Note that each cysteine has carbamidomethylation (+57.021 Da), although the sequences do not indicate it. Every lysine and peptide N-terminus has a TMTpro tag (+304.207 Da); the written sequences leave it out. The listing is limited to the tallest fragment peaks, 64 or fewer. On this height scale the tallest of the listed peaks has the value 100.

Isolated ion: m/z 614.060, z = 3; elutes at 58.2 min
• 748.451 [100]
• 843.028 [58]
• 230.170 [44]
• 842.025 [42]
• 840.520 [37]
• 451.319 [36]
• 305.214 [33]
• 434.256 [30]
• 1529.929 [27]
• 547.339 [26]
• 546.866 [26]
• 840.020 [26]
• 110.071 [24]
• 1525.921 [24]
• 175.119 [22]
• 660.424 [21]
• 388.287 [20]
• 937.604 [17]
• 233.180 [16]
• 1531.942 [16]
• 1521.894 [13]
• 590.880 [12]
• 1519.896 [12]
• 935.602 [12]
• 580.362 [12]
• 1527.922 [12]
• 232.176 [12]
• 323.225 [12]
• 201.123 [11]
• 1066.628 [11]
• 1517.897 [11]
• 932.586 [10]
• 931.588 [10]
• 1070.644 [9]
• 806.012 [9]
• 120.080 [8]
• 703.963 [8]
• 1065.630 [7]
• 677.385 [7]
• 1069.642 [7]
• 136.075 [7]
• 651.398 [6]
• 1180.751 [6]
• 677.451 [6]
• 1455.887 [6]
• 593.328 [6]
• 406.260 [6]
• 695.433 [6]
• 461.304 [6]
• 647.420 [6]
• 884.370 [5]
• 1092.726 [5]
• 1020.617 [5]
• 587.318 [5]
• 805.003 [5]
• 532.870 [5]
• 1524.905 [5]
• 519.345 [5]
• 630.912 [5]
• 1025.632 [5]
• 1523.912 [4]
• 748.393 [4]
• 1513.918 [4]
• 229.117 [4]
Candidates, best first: {"EIIKPAEK": "confident"}
Modified residues: only the fixed ones
Monoisotopic mass: 1839.1651 Da
Share of listed intensity explained: 36%
Bond coverage: 7 of 7
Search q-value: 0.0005
Species: Homo sapiens
Neutral mass: 1839.158 Da
Order not shown by the fragments: none
Labelled peaks: 305.214: cleaved tag; 406.260: a1; 434.256: b1; 451.319: y1; 519.345: a2; 546.866: b4++; 547.339: b2; 580.362: y2; 590.880: y5++; 630.912: b6++; 647.420: y6++; 651.398: y3; 660.424: b3; 695.433: b7++; 703.963: y7++; 748.451: y4; 1092.726: b4; 1180.751: y5

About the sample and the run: Material from Homo sapiens was analysed. Digestion: trypsin. Note that the data were acquired on Orbitrap Exploris 480 with HCD fragmentation.